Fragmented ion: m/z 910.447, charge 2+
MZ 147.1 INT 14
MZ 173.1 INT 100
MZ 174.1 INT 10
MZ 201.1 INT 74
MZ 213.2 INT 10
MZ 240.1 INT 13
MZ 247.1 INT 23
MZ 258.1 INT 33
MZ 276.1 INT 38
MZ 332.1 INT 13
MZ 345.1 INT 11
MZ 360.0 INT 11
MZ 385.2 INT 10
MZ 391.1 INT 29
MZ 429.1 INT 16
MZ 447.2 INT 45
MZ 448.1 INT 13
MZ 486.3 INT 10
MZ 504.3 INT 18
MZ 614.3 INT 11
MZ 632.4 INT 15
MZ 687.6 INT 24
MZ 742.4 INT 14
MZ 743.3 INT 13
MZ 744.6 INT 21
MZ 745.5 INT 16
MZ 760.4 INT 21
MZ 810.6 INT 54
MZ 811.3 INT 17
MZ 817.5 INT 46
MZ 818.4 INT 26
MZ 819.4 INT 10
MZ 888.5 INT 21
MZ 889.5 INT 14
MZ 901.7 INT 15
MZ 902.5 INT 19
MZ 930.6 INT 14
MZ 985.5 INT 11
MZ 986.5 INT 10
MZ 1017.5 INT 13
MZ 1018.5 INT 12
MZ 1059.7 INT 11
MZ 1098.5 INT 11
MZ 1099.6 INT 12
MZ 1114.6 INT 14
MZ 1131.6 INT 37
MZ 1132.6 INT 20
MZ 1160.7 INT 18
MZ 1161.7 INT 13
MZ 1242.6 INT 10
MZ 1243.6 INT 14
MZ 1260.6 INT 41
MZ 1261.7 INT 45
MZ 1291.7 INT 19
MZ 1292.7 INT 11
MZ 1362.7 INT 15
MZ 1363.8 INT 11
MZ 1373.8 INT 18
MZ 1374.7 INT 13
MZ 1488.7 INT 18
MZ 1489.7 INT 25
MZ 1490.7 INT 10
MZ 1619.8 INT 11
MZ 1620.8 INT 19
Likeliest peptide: SIMDIENEKQQLDEK
ID confidence: highly likely, 90%
Next best: none in contention
Formula: C75H126N20O30S | Calculated monoisotopic mass: 1818.8669 Da | Bond coverage: 13 of 14 | Source protein: Myosin-2 (MYH2, Q9UKX2) | Position in protein: 1071-1085 | Species: Homo sapiens | Residues the ladder does not order: S1-I2
Peak labels:
y1 147.1
a2 173.1
b2 201.1
y2 276.1
b3 332.1
y3 391.1
b4-H2O 429.1
b4 447.2
b4 M+1 448.1
y4-H2O 486.3
y4 504.3
y5-H2O 614.3
y5 632.4
y11²⁺ 687.6
y6-H2O 742.4
y6 760.4
y13²⁺ 810.6
y7 888.5
y7 M+1 889.5
prec-H2O²⁺ 901.7
y8 1017.5
y9-NH3 1114.6
y9 1131.6
y9 M+1 1132.6
y10-H2O 1242.6
y10-NH3 1243.6
y10 1260.6
y11 1373.8
y11 M+1 1374.7
y12 1488.7
y13 1619.8

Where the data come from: The sample was sourced from Homo sapiens. Sample details: material: skeletal muscle biopsy; clinical group: healthy (no neuromuscular disorder); extract: whole tissue protein lysate, tryptic digest. Peptides were produced with trypsin as the protease. Instrument and fragmentation method: Orbitrap Fusion Lumos, HCD. The fragment scans are low resolution (about ±0.5 m/z).